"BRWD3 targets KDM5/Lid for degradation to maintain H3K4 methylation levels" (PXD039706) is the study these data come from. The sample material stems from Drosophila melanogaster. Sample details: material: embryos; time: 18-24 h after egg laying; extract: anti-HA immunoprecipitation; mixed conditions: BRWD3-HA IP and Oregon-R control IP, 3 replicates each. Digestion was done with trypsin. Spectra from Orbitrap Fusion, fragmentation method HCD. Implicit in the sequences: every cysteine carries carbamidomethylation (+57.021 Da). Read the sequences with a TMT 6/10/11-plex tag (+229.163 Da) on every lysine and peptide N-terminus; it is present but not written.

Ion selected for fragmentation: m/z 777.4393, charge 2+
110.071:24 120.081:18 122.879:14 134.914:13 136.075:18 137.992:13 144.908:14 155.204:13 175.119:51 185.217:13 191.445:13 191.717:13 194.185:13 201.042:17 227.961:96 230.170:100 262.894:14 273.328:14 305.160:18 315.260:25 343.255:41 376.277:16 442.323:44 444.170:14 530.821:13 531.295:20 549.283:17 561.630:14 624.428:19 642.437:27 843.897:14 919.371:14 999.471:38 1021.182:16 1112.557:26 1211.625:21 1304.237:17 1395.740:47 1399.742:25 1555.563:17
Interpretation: LVLSVCSPFFR
Chance of being right: 0.99
PTMs: only the fixed ones; Formula: C70[13C]4H117N16[15N]O17S; Theoretical neutral mass: 1552.8639 Da; Precursor error: +0.1 ppm; Share of listed intensity explained: 46%; Cleavages seen: 5 of 10; Observed mass: 1552.864 Da; Order not fixed by the main ion series: V5-F10
Labelled peaks:
- y1+, 175.119
- y8+, 999.471
- y9+, 1112.557
- y10+, 1211.625
- b1+, 343.255
- b2+, 442.323
- b4+, 642.437
- y2-NH3+, 305.160
- y4-NH3+, 549.283
- b4-H2O+, 624.428
- a1+, 315.260
- Imm-F, 120.081
- intact tag, 230.170